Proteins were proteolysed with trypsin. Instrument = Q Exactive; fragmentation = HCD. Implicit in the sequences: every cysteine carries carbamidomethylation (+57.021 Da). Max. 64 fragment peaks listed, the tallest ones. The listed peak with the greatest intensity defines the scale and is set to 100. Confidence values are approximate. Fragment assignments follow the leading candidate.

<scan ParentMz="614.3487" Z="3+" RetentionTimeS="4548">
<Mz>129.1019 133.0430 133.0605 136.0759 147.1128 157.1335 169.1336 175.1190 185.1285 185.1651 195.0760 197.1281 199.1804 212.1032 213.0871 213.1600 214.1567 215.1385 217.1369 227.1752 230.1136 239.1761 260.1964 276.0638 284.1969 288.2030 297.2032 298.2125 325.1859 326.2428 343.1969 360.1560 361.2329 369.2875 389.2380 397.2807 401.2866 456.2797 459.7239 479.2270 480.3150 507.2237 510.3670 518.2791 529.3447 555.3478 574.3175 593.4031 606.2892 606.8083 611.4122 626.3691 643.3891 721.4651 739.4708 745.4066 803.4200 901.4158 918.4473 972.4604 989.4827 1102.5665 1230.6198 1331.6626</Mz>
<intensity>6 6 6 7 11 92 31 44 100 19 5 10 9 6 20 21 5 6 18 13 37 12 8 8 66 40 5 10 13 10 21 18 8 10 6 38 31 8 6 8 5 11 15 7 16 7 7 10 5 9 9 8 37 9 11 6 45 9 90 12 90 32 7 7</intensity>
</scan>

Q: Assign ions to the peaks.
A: 175.12 y1 +R | 288.20 y2 +L | 401.29 y3 +L | 529.34 y4 +Q | 643.39 y5 +N | 803.42 y6 +C | 918.45 y7 +D | 459.72 y7²⁺ | 989.48 y8 +A | 1102.57 y9 +L | 1230.62 y10 +Q | 1331.66 y11 +T | 185.13 b2 +AL | 284.20 b3 +V | 397.28 b4 +L | 510.37 b5 +L | 611.41 b6 +T | 739.47 b7 +Q | 901.42 y7-NH3 | 972.46 y8-NH3 | 606.81 y10-H2O²⁺ | 593.40 b6-H2O | 721.47 b7-H2O | 157.13 a2 | 369.29 a4 | 185.17 LV-CO internal | 197.13 LT-H2O internal | 199.18 LL-CO internal | 212.10 TQ-H2O internal | 213.16 LV internal | 215.14 LT internal | 227.18 LL internal | 230.11 TQ internal | 276.06 DC internal | 325.19 LTQ-H2O internal | 326.24 LVL internal | 343.20 LTQ internal | 456.28 LLTQ internal | 133.04 imm. C(cam)

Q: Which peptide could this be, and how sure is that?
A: {"ALVLLTQLADCNQLLR": "almost certain"}

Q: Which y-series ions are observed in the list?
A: y1, y2, y3, y4, y5, y6, y7, y8, y9, y10 and y11.

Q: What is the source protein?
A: Apolipophorin (PSYICH_LOCUS3168, A0A9P0CET2), residues 73 to 88.

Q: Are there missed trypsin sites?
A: No missed sites.